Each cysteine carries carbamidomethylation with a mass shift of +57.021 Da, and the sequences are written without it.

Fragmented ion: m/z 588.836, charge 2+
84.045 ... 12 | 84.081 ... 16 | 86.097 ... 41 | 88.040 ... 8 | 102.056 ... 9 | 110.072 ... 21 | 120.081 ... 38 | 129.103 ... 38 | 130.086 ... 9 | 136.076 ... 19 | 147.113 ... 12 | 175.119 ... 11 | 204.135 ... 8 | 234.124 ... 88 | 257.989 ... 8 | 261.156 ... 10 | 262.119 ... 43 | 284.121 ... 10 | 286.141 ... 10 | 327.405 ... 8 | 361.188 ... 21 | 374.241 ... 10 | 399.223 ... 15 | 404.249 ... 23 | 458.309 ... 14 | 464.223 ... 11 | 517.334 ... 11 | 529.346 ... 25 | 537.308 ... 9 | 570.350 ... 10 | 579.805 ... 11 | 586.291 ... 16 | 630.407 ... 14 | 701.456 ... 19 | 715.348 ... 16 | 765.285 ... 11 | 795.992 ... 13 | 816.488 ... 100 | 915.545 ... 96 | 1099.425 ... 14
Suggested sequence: NFVDAIIKEK (99%)
Modifications: none
Monoisotopic mass: 1175.6550 Da
Backbone bonds with an ion: 7 of 9
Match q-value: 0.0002
Neutral mass: 1175.657 Da
Stretches of unproven order: N1-F2, K8-E9
Matched peaks:
84.045 ... 12 <immonium E-H2O> | 84.081 ... 16 <immonium K-NH3> | 86.097 ... 41 <immonium L/I> | 88.040 ... 8 <immonium D> | 102.056 ... 9 <immonium E> | 110.072 ... 21 <?> | 120.081 ... 38 <immonium F> | 129.103 ... 38 <y1-H2O> | 130.086 ... 9 <y1-NH3> | 136.076 ... 19 <?> | 147.113 ... 12 <y1> | 175.119 ... 11 <?> | 204.135 ... 8 <?> | 234.124 ... 88 <a2> | 257.989 ... 8 <?> | 261.156 ... 10 <?> | 262.119 ... 43 <b2> | 284.121 ... 10 <?> | 286.141 ... 10 <int. VDA> | 327.405 ... 8 <?> | 361.188 ... 21 <b3> | 374.241 ... 10 <?> | 399.223 ... 15 <int. VDAI> | 404.249 ... 23 <y3> | 458.309 ... 14 <?> | 464.223 ... 11 <?> | 517.334 ... 11 <y4> | 529.346 ... 25 <?> | 537.308 ... 9 <?> | 570.350 ... 10 <?> | 579.805 ... 11 <?> | 586.291 ... 16 <?> | 630.407 ... 14 <y5> | 701.456 ... 19 <y6> | 715.348 ... 16 <?> | 765.285 ... 11 <?> | 795.992 ... 13 <?> | 816.488 ... 100 <y7> | 915.545 ... 96 <y8> | 1099.425 ... 14 <?>

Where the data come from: The sample comes from Salmonella enterica subsp. enterica serovar Typhimurium str. 14028S. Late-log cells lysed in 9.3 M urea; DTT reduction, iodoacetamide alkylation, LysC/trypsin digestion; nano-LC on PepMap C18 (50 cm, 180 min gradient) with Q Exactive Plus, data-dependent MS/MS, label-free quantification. Proteins were cut into peptides with trypsin.